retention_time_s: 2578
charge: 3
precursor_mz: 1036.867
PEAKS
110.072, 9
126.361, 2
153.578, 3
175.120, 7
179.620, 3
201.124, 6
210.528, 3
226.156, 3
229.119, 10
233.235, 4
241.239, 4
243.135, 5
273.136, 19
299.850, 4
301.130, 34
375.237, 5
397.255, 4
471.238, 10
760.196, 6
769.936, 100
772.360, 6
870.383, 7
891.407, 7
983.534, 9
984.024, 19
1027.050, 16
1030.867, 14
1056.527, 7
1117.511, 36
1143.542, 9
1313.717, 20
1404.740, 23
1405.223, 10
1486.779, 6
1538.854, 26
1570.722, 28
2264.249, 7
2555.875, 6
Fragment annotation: 175.120 [y(1) +R]; 375.237 [y(3) +TV]; 1313.717 [y(12)]; 1538.854 [y(14) +PK]; 769.936 [y(14)++]; 983.534 [y(18)++]; 1027.050 [y(19)++ +S]; 1404.740 [y(27)++]; 301.130 [b(2) +HY]; 471.238 [b(4) +GL]; 772.360 [b(7) +TEA]; 1056.527 [b(10) +GNI]; 1143.542 [b(11) +S]; 1570.722 [b(15)]; 273.136 [a(2)]; 1030.867 [precursor-H2O+++]; 201.124 [IS internal]; 226.156 [PK internal]; 243.135 [EL internal]; 110.072 [immonium H]
Best candidate: HYGLTEAGNISPSQDPKGELQGQNVLTVR (highly likely)
Modifications: none | Elemental formula: C133H214N40O46 | Calculated mass: 3107.5636 Da | Source protein: Spermatogenesis-associated protein 20 (SPATA20, Q8TB22) | Residues: 432-460 | Order not shown by the fragments: H1-Y2, G3-L4, T5-A7, G8-I10, P12-D15, P16-K17, G18-L26, T27-V28

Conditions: The sample under study is from Homo sapiens. The digesting enzyme was trypsin. Method used for fragmentation: HCD.